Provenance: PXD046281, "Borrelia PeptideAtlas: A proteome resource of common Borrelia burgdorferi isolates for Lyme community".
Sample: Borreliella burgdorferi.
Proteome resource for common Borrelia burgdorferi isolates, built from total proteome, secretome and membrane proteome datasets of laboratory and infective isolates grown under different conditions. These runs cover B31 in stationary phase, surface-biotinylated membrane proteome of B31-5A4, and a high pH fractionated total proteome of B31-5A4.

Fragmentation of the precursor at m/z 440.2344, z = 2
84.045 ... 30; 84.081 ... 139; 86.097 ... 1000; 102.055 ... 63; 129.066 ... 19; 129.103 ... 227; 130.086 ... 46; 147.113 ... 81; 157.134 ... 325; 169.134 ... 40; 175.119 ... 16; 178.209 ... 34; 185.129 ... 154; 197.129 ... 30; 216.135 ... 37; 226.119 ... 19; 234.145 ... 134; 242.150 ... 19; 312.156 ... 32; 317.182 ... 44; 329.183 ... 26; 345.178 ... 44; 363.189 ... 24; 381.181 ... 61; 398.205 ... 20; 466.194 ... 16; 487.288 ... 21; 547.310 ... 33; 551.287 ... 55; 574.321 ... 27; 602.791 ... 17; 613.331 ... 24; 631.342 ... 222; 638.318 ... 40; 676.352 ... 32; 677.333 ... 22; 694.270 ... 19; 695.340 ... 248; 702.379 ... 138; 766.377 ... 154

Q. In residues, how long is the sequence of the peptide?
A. It contains 9 residues.

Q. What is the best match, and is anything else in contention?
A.
* LAGSGLM[Oxidation]SK, probability 99%

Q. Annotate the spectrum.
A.
- Imm-L/I, 86.097
- a2, 157.134
- y7, 695.340
- y1-H2O, 129.103
- y7-CH4SO, 631.342
- b2, 185.129
- y8, 766.377
- Imm-K-NH3, 84.081
- y8-CH4SO, 702.379
- y2, 234.145
- y1, 147.113
- y3, 381.181
- y5, 551.287
- y1-NH3, 130.086
- y3-CH4SO, 317.182
- y6, 638.318
- y2-H2O, 216.135
- y6-CH4SO, 574.321
- b4, 329.183
- y7-H2O, 677.333
- y5-CH4SO, 487.288
- AG internal, 129.066
- b3, 242.150

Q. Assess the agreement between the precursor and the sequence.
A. Error in ppm: +1.2 (calculated m/z 440.2339).